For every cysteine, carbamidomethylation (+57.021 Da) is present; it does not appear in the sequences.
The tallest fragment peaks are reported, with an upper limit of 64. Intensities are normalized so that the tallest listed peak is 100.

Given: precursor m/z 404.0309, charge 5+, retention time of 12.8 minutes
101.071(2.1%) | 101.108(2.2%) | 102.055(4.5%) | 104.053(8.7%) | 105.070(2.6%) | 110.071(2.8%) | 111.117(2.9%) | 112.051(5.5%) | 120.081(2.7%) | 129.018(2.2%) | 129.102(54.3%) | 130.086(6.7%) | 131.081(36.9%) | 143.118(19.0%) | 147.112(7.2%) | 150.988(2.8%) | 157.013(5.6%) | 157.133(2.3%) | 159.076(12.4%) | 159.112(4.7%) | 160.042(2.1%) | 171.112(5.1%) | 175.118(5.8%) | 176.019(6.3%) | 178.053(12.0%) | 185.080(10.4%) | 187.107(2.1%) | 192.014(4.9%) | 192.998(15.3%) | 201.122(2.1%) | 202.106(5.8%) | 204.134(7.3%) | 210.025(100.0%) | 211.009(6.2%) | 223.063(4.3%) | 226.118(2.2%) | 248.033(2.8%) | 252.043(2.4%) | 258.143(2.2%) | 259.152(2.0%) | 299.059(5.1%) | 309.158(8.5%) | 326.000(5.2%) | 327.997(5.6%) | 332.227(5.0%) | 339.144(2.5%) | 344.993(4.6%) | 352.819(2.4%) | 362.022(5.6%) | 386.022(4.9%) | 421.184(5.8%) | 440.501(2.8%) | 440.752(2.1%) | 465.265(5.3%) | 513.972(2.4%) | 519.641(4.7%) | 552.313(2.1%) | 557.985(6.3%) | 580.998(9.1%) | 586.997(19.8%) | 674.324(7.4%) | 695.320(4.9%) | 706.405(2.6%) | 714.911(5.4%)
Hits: {"SAVSDKQDRLNQTLKKGK": 0.90}
Elemental formula: C84H150N28O29
Calculated monoisotopic mass: 2015.1124 Da
Intensity explained: 34%
Cleavages seen: 8 of 17
Source protein: Heat shock 70 kDa protein 4L (HSPA4L, O95757)
Protein's organism: Homo sapiens
Neutral mass: 2015.118 Da
Order not shown by the fragments: S1-A2, Q7-K15
Fragment assignments:
101.071,imm(Q)
101.108,imm(K)
129.102,y1-H2O
130.086,y1-NH3
131.081,a2
147.112,y1
159.076,b2
187.107,y2-NH3
204.134,y2
258.143,b3
332.227,y3
519.641,y13+++
557.985,y14+++
586.997,y15+++
706.405,y12-NH3++
714.911,y12++

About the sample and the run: Organism: Homo sapiens. Protease for the digest: trypsin. Spectra were acquired by HCD fragmentation.